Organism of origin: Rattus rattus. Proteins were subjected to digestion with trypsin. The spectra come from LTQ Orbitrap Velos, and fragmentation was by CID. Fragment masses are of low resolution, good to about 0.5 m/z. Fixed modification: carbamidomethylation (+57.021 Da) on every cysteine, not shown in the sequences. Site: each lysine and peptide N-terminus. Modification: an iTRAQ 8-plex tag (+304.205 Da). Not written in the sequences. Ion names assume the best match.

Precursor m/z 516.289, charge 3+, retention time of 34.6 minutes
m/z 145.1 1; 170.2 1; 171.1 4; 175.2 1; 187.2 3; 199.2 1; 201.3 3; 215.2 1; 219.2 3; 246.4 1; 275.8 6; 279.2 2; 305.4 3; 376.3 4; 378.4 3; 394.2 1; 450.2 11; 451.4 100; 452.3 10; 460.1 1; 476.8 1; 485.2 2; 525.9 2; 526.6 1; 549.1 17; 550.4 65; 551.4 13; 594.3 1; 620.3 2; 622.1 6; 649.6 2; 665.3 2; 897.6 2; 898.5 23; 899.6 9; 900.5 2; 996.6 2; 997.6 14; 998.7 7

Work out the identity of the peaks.
y1 +K 451.4 | y2 +V 550.4 | y2 2+ 275.8 | y3 +V 649.6 | b1 +A 376.3 | b3 +ED 620.3 | b5 +YD 898.5 | b5 2+ 450.2 | b6 +V 997.6 | b7 2+ +V 549.1 | y1 isotope 452.3 | y2 isotope 551.4 | b5 isotope 899.6 | b6 isotope 998.7

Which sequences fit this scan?
AEDYDVVK 99%

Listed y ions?
y1, y2 and y3.

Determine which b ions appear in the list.
b1, b3, b5, b6 and b7.

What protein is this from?
Rho-associated protein kinase 2 (Rock2, Q62868, Rattus norvegicus), residues 89 to 96.

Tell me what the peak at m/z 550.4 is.
For m/z 550.4, the assignment is y2: the last 2 residues (VK), charge 1+.